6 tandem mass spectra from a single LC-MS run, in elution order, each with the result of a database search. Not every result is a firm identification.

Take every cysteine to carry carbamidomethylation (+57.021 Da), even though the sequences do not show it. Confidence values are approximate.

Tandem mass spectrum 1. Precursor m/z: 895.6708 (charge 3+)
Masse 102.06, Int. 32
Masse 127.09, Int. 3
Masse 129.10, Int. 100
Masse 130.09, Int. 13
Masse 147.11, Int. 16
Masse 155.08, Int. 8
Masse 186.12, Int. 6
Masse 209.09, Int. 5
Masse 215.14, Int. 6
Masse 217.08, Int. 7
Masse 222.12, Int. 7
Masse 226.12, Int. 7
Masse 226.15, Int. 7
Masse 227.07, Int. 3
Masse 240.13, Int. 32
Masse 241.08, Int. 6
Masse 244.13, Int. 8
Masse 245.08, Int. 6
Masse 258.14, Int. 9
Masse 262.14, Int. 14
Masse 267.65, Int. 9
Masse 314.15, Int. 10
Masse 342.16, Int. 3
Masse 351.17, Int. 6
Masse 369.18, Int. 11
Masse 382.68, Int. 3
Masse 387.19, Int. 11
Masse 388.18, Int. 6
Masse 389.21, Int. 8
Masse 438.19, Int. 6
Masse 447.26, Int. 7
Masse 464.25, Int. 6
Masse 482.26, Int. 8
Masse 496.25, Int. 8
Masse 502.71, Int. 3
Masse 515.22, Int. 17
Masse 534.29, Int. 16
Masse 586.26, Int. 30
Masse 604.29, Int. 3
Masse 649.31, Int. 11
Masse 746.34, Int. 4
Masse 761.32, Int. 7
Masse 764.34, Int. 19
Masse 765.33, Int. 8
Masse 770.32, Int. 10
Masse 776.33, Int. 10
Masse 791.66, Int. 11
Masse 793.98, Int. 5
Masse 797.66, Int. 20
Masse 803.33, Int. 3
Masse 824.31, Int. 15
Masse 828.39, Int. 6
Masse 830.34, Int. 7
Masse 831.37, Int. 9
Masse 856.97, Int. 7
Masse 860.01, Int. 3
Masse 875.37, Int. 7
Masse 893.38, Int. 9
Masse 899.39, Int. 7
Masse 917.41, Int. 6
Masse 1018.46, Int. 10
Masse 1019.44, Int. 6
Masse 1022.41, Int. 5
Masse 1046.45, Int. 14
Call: KNDM[+15.9949]DEPPPLDY[+79.9663]GS[+79.9663]GEDDGKSDK
How sure: 90%
Mods: oxidation on M4, phosphorylation on Y12 and phosphorylation on S14
Theoretical neutral mass: 2683.9874 Da
Cleavages seen: 6 of 22
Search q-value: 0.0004
Precursor neutral mass: 2683.991 Da
Marked peaks:
* 102.06 = E immonium
* 129.10 = y1-H2O
* 130.09 = y1-NH3
* 147.11 = y1
* 226.12 = b2-NH3
* 244.13 = y2-H2O
* 262.14 = y2
* 267.65 = y5^2+
* 382.68 = y7^2+
* 388.18 = internal-DGKS
* 438.19 = y8-H2O^2+
* 534.29 = y5
* 649.31 = y6
* 746.34 = y7-H2O
* 764.34 = y7
* 875.37 = y8-H2O
* 893.38 = y8
* 1019.44 = y10-H3PO4
* 1022.41 = b9-H2O

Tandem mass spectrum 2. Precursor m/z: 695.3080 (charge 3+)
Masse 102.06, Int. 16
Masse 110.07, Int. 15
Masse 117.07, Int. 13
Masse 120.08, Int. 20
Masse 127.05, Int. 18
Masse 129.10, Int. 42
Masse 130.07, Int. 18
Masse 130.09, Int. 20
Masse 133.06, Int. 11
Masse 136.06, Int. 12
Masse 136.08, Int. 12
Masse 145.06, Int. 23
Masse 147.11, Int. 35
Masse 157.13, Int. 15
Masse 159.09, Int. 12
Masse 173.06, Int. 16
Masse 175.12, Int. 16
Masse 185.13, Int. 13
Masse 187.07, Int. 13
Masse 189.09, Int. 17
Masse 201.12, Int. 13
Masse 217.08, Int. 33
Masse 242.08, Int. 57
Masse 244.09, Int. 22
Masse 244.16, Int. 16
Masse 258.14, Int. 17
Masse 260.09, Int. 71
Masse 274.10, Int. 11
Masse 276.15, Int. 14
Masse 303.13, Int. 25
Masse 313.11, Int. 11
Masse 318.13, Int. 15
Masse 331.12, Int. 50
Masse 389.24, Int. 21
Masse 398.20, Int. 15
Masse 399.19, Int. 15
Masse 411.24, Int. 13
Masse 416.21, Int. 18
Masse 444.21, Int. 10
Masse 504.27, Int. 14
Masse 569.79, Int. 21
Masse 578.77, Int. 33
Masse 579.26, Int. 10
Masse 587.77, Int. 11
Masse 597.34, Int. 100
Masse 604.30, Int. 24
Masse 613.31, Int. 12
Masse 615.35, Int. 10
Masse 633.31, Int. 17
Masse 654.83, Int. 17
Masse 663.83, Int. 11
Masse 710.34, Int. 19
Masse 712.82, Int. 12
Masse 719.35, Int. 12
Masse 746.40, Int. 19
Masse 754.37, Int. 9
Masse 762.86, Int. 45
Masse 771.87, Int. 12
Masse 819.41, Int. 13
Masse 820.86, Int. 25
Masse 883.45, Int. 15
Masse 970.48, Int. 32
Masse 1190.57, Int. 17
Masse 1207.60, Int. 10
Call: GSDALSETSS[+79.9663]VSHIEDLEK
How sure: 85%
Also possible: GSDALSETS[+79.9663]SVSHIEDLEK, probability 10%
Localization is not certain.
Mods: phosphorylation on S10
Theoretical neutral mass: 2082.8994 Da
Cleavages seen: 13 of 18
Precursor neutral mass: 2082.902 Da
Marked peaks under the best match:
* 102.06 = E immonium
* 110.07 = H immonium
* 117.07 = a2
* 127.05 = b2-H2O
* 129.10 = y1-H2O
* 130.09 = y1-NH3
* 145.06 = b2
* 147.11 = y1
* 157.13 = internal-AL-CO
* 185.13 = internal-AL
* 187.07 = internal-DA
* 189.09 = internal-TS
* 201.12 = internal-LS
* 217.08 = internal-SE
* 242.08 = b3-H2O
* 258.14 = y2-H2O
* 260.09 = b3
* 274.10 = internal-SDA
* 276.15 = y2
* 303.13 = a4
* 313.11 = b4-H2O
* 318.13 = internal-SET
* 331.12 = b4
* 389.24 = y3
* 416.21 = a5
* 444.21 = b5
* 504.27 = y4
* 569.79 = y10-H3PO4^2+
* 613.31 = y11-H3PO4^2+
* 633.31 = y5
* 663.83 = y12-H3PO4^2+
* 712.82 = y12^2+
* 746.40 = y6
* 771.87 = y14-H3PO4^2+
* 820.86 = y14^2+
* 883.45 = y7
* 970.48 = y8

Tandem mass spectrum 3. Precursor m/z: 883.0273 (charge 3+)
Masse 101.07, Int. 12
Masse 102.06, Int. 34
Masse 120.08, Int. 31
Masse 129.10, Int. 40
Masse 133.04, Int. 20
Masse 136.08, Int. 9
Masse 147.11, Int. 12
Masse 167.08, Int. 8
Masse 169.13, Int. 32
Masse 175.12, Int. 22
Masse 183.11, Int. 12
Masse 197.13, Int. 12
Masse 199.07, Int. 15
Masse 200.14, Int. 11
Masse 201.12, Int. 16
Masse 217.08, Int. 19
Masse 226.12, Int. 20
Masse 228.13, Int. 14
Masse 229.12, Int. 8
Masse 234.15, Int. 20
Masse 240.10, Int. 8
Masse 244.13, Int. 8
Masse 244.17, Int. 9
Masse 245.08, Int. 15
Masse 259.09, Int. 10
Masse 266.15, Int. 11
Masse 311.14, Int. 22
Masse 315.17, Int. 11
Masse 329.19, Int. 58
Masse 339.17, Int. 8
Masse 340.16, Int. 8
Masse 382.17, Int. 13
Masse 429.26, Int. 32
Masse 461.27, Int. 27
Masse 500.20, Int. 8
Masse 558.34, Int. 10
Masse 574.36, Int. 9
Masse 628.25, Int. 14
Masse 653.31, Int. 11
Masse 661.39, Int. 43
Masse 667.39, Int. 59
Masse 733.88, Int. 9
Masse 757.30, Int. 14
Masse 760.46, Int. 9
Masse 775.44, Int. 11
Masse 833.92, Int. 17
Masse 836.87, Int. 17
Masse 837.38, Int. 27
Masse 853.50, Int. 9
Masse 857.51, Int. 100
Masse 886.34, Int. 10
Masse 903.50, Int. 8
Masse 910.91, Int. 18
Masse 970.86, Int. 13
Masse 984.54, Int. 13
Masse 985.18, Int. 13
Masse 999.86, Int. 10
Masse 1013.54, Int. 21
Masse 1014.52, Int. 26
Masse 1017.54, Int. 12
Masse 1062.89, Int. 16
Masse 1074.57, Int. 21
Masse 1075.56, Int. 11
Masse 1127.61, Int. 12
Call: SDIS[+79.9663]DQEEDEESEGCPVSINLSK
How sure: 50%
Also possible: S[+79.9663]DISDQEEDEESEGCPVSINLSK, probability 45%
Localization is not certain.
Precursor neutral mass: 2646.060 Da
Marked peaks under the best match:
* 101.07 = Q immonium
* 102.06 = E immonium
* 129.10 = y1-H2O
* 133.04 = C(cam) immonium
* 147.11 = y1
* 234.15 = y2
* 315.17 = internal-SIN
* 429.26 = y8^2+
* 461.27 = y4
* 500.20 = b5-H3PO4
* 574.36 = y5
* 628.25 = b6-H3PO4
* 661.39 = y6
* 757.30 = b7-H3PO4
* 760.46 = y7
* 857.51 = y8
* 886.34 = b8-H3PO4
* 1017.54 = y9
* 1074.57 = y10

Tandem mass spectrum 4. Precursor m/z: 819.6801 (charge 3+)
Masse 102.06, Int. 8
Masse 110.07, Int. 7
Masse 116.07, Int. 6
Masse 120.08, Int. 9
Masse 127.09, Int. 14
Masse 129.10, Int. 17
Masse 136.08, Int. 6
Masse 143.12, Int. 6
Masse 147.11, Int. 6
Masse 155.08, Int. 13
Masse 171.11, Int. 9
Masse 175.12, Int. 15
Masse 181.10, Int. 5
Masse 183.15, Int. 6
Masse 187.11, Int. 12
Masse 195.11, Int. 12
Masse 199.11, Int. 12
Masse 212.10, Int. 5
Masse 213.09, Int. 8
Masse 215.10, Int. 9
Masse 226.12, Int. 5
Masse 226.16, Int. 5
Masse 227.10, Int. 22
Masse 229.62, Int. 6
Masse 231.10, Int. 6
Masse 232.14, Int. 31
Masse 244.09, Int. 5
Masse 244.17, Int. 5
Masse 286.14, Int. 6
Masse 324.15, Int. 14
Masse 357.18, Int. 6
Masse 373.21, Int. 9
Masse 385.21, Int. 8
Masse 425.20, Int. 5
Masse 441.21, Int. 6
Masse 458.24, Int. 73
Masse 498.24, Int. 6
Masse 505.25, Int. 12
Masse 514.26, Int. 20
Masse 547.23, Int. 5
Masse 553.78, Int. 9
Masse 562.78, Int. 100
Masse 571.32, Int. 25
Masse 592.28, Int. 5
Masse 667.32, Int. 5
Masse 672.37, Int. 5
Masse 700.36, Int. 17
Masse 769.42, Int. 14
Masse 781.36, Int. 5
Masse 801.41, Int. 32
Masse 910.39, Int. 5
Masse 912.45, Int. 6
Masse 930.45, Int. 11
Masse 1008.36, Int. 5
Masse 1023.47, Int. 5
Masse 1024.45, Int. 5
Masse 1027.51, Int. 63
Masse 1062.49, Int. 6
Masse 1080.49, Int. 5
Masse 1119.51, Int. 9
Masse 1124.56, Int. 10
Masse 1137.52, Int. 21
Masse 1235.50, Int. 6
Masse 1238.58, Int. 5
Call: LGADGAGS[+79.9663]TES[+79.9663]LGGPPETELPEGR
How sure: 55%
Also possible: LGADGAGST[+79.9663]ES[+79.9663]LGGPPETELPEGR, probability 25%; LGADGAGS[+79.9663]T[+79.9663]ESLGGPPETELPEGR, probability 20%
Localization is not certain.
Precursor neutral mass: 2456.018 Da
Marked peaks under the best match:
* 102.06 = E immonium
* 127.09 = internal-GP-CO
* 143.12 = a2
* 155.08 = internal-GP
* 171.11 = b2
* 175.12 = y1
* 181.10 = y3^2+
* 195.11 = internal-PP
* 199.11 = internal-PE-CO
* 212.10 = internal-GGP
* 213.09 = internal-TE-H2O
* 227.10 = internal-PE
* 229.62 = y4^2+
* 231.10 = internal-TE
* 232.14 = y2
* 244.09 = internal-GAD
* 324.15 = internal-PPE
* 357.18 = b4
* 425.20 = internal-PPET
* 441.21 = y4-NH3
* 458.24 = y4
* 505.25 = y9-H2O^2+
* 514.26 = y9^2+
* 553.78 = y10-H2O^2+
* 562.78 = y10^2+
* 571.32 = y5
* 700.36 = y6
* 801.41 = y7
* 912.45 = y8-H2O
* 930.45 = y8
* 1008.36 = b11-H3PO4
* 1027.51 = y9
* 1124.56 = y10
* 1235.50 = b14-H3PO4

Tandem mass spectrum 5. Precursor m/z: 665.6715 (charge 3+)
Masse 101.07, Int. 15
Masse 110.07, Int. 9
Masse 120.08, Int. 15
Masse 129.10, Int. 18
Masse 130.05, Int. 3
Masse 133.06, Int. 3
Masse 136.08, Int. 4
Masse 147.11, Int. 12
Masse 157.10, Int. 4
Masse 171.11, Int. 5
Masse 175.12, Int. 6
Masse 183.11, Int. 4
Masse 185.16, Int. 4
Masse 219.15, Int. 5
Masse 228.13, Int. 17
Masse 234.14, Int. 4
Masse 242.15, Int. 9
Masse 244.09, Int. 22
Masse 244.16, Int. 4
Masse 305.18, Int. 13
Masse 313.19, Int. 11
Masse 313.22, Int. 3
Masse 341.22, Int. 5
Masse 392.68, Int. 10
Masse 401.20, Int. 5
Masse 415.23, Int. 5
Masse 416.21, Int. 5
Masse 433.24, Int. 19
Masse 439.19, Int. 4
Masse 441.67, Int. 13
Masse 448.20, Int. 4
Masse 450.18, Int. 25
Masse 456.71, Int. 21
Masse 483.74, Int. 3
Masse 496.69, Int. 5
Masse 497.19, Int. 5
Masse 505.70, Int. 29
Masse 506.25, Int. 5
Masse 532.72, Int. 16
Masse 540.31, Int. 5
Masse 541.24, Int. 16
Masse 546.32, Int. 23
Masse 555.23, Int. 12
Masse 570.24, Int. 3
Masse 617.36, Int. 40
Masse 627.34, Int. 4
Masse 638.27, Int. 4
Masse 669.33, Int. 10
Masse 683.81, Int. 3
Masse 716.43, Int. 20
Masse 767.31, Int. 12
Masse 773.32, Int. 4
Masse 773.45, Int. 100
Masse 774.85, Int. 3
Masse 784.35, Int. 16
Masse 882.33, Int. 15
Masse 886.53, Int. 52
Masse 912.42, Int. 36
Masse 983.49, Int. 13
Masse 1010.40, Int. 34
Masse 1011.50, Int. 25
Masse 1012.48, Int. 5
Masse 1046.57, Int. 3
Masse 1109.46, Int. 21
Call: SNS[+79.9663]RLEDQVIGVALQASK
How sure: 65%
Also possible: S[+79.9663]NSRLEDQVIGVALQASK, probability 30%
Localization is not certain.
Precursor neutral mass: 1993.993 Da
Marked peaks under the best match:
* 101.07 = Q immonium
* 129.10 = y1-H2O
* 147.11 = y1
* 157.10 = internal-GV
* 171.11 = internal-IG
* 228.13 = internal-QV
* 234.14 = y2
* 242.15 = internal-LQ
* 244.09 = internal-DQ
* 305.18 = y3
* 313.19 = internal-ALQ
* 341.22 = internal-QVI
* 392.68 = b7-H3PO4^2+
* 415.23 = y4-H2O
* 416.21 = y4-NH3
* 433.24 = y4
* 441.67 = b7^2+
* 456.71 = b8-H3PO4^2+
* 496.69 = b8-H2O^2+
* 497.19 = b8-NH3^2+
* 505.70 = b8^2+
* 546.32 = y5
* 555.23 = b9^2+
* 617.36 = y6
* 638.27 = b5
* 669.33 = b6-H3PO4
* 716.43 = y7
* 767.31 = b6
* 773.45 = y8
* 784.35 = b7-H3PO4
* 882.33 = b7
* 886.53 = y9
* 912.42 = b8-H3PO4
* 1010.40 = b8
* 1109.46 = b9

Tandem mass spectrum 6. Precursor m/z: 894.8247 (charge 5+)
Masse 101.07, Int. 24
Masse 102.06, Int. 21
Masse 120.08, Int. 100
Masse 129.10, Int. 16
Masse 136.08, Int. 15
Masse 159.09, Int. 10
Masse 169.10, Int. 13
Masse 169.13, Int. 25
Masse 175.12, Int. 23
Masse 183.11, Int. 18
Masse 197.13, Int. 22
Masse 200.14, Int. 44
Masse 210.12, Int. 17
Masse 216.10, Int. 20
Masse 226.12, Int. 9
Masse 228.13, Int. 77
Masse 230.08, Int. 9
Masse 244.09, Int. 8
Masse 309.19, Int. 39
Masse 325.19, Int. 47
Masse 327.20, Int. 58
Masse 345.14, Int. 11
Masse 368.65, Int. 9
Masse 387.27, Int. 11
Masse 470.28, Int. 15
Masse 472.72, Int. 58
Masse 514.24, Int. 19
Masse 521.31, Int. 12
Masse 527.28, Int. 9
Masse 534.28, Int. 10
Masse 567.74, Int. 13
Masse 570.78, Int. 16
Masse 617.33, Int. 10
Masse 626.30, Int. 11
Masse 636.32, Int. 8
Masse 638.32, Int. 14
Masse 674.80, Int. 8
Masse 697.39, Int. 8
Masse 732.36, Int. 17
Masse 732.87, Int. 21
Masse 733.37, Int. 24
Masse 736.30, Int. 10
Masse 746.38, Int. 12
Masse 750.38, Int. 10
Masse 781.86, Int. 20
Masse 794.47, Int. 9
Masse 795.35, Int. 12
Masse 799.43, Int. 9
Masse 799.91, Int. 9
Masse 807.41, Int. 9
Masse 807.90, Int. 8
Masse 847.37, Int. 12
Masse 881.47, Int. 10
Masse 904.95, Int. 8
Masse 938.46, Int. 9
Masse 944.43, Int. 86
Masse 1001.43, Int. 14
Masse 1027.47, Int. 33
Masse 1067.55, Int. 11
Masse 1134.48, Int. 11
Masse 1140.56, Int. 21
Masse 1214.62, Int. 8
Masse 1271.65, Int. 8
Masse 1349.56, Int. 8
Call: QVVPPFKPNISGEFGLDNFDSQFTNEPVQLT[+79.9663]PDDDDIVR
How sure: 90%
Mods: phosphorylation on T31
Theoretical neutral mass: 4469.0741 Da
Cleavages seen: 13 of 38
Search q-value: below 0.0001
Precursor neutral mass: 4469.087 Da
Marked peaks:
* 101.07 = a1
* 102.06 = E immonium
* 120.08 = F immonium
* 169.13 = internal-VP-CO
* 175.12 = y1
* 197.13 = internal-VP
* 200.14 = a2
* 210.12 = b2-H2O
* 216.10 = internal-SQ
* 228.13 = b2
* 230.08 = internal-DN
* 244.09 = internal-NE
* 309.19 = b3-H2O
* 325.19 = internal-PNI
* 327.20 = b3
* 345.14 = internal-TNE
* 387.27 = y3
* 470.28 = internal-PPFK
* 472.72 = y8^2+
* 514.24 = y9-H3PO4^2+
* 521.31 = b5
* 570.78 = y10-H3PO4^2+
* 617.33 = y5
* 674.80 = y11-H2O^2+
* 697.39 = b13^2+
* 732.36 = y6
* 732.87 = y13-H3PO4^2+
* 733.37 = y13-H3PO4^2+ isotope
* 781.86 = y13^2+
* 799.43 = b15^2+
* 847.37 = y7
* 904.95 = b17-NH3^2+
* 944.43 = y8
* 1027.47 = y17^2+
* 1140.56 = y10-H3PO4
* 1349.56 = y11-NH3

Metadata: Biological source: Homo sapiens. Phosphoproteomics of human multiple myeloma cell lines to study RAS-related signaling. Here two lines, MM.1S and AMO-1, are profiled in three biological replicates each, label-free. Sample conditions: health: multiple myeloma; strain: MM.1S; extract: phosphopeptide enrichment (Fe3+-IMAC). The peptides come from proteins digested with trypsin. The spectra come from Q Exactive Plus, and fragmentation was by HCD.